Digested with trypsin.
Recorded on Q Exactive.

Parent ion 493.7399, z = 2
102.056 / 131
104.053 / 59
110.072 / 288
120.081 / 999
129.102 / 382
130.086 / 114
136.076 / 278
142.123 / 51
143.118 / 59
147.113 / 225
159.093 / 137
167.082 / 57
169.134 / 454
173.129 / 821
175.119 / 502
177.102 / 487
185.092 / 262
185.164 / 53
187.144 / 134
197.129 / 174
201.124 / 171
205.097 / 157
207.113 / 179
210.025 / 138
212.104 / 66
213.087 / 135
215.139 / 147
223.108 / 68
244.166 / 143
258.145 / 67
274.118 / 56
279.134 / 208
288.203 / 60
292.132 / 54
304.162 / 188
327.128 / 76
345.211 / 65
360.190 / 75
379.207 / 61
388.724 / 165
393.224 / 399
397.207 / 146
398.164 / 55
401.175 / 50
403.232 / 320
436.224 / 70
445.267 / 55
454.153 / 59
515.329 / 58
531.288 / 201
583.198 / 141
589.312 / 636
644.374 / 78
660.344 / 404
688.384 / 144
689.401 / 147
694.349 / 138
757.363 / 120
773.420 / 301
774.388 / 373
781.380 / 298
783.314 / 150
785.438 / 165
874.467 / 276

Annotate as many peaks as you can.
imm(E) 102.056
imm(W) 159.093
y(1) 175.119
a(2) 185.092
b(2) 213.087
y(2) 304.162
b(3) 327.128
b(4) 398.164
y(3) 403.232
y(7)++ 436.224
y(4) 589.312
y(5) 660.344
y(6)-NH3 757.363
y(6) 774.388

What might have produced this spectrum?
DPNAWVER
Probability: 0.99

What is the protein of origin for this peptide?
Beta-galactosidase (lacZ, P00722, Escherichia coli), residues 803 to 810.